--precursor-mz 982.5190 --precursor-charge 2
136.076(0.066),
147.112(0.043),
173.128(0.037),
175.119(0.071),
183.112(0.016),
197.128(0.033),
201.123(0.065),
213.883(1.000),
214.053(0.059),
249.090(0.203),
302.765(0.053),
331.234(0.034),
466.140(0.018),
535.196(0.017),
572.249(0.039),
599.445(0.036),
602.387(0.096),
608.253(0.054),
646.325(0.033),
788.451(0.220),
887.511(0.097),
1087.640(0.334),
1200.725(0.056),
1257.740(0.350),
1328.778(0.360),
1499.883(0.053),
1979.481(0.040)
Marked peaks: 147.112 y1 +K, 331.234 y3 +AI, 602.387 y6 +SLA, 788.451 y8 +AD, 887.511 y9 +V, 1087.640 y11 +SI, 1200.725 y12 +L, 1257.740 y13 +G, 1328.778 y14 +A, 249.090 b2 +TM[+15.9949], 466.140 b4 +GC[+57.0215], 572.249 b6-CH4SO, 173.128 internal-LS-CO, 183.112 internal-LS-H2O, 201.123 internal-LS
Candidate: TM[+15.9949]GC[+57.0215]GIAGLSIVADSLAAIK
Confidence: high, 99%
Mods: oxidation on M2 and carbamidomethylation on C4
Formula: C83H146N22O28S2
Monoisotopic mass: 1963.0118 Da
Error: +5.9 ppm
Explained intensity: 56%
Bonds covered: 11 of 19
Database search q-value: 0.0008

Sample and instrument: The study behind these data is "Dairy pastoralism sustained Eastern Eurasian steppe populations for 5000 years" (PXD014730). Ancient dental calculus from individuals at archaeological sites in the Eastern Eurasian steppe was analysed by shotgun proteomics to detect dietary milk proteins. The aim was to date the onset of ruminant and horse dairying across about 5000 years. Digestion protease: trypsin. Instrument | Q Exactive.